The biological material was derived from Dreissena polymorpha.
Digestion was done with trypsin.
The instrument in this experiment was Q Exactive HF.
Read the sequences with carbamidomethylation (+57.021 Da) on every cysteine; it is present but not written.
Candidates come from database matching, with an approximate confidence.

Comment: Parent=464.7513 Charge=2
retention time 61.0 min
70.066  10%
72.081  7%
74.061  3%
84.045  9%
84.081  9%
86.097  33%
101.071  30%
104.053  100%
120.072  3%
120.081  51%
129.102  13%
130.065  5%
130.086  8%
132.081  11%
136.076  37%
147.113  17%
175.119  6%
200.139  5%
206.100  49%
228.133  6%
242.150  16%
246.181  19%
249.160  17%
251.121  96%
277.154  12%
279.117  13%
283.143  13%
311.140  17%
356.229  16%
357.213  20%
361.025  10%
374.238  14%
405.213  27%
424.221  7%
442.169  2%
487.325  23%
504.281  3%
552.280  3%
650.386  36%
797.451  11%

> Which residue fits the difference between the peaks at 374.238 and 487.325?
The match is leucine or isoleucine (L/I): gap 113.087, residue mass 113.084.

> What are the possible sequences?
1. MFYLQVK, almost certain

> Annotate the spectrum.
104.053 immonium M
251.121 a2
120.081 immonium F
136.076 immonium Y
650.386 y5
86.097 immonium L/I
101.071 immonium Q
405.213 internal YLQ
487.325 y4
357.213 y3-NH3
246.181 y2
147.113 y1
311.140 internal FY
249.160 internal YL-CO
242.150 internal LQ
356.229 y3-H2O
374.238 y3
279.117 b2
129.102 y1-H2O
283.143 internal FY-CO
277.154 internal YL
797.451 y6
84.045 immonium Q-NH3
84.081 immonium K-NH3
130.086 y1-NH3
72.081 immonium V
424.221 internal FYL
228.133 internal QV
200.139 internal QV-CO
552.280 internal FYLQ
504.281 internal YLQV

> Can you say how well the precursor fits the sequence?
m/z (calc) = 464.7517; error = -0.8 ppm.

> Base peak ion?
At m/z 104.053: immonium M, corresponding to the immonium ion of methionine.

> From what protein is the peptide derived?
FERM domain-containing protein (DPMN_055454, A0A9D4CQT9), residues 101 to 107.